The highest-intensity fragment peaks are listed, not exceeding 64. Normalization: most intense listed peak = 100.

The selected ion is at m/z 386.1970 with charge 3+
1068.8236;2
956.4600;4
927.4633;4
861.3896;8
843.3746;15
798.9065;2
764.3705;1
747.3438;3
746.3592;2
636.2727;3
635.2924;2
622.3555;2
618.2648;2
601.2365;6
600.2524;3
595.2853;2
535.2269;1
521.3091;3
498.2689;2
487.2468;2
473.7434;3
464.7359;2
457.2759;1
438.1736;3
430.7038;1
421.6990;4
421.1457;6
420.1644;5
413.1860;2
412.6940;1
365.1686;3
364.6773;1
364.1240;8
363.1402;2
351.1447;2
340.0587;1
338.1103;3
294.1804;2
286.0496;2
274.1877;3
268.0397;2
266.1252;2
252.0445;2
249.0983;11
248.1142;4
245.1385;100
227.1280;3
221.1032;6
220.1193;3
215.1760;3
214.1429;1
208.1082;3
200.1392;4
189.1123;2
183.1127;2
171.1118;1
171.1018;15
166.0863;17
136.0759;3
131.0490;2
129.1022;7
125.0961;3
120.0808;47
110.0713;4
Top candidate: QHDGPTKNLF
Posterior probability: 0.99
Modified residues: none | Mass error: +1.6 ppm | Bond coverage: 6 of 9 | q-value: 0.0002 | Protein: Kinesin-associated protein 3 (KIFAP3, Q92845)
Identified fragments:
| m/z | ion |
|---|---|
| 110.0713 | Imm-H |
| 120.0808 | Imm-F |
| 166.0863 | y1 |
| 248.1142 | b2-H2O |
| 249.0983 | b2-NH3 |
| 266.1252 | b2 |
| 363.1402 | b3-H2O |
| 364.1240 | b3-NH3 |
| 420.1644 | b4-H2O |
| 421.1457 | b4-NH3 |
| 430.7038 | b8-H2O 2+ |
| 438.1736 | b4 |
| 457.2759 | int TKNL |
| 487.2468 | b9-H2O 2+ |
| 521.3091 | y4 |
| 535.2269 | b5 |
| 618.2648 | b6-H2O |
| 622.3555 | y5 |
| 636.2727 | b6 |
| 746.3592 | b7-H2O |
| 747.3438 | b7-NH3 |
| 764.3705 | b7 |
| 861.3896 | b8-NH3 |

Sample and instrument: Material from Homo sapiens was analysed. Frozen tumour tissue was homogenised and lysed in CHAPS. MHC I complexes were immunoprecipitated with W6/32, eluted with acid and peptides desalted on C18 stage tips. Runs used a nanoLC Aurora 25 cm C18 column with a 106 min gradient on an Orbitrap Ascend in DDA mode. Sample conditions: material: primary tumor tissue (colon); clinical group: colorectal adenocarcinoma; extract: HLA class I peptides (W6/32 immunoprecipitation). Enzyme field: none; sample not digested. Analysis was carried out on Orbitrap Ascend.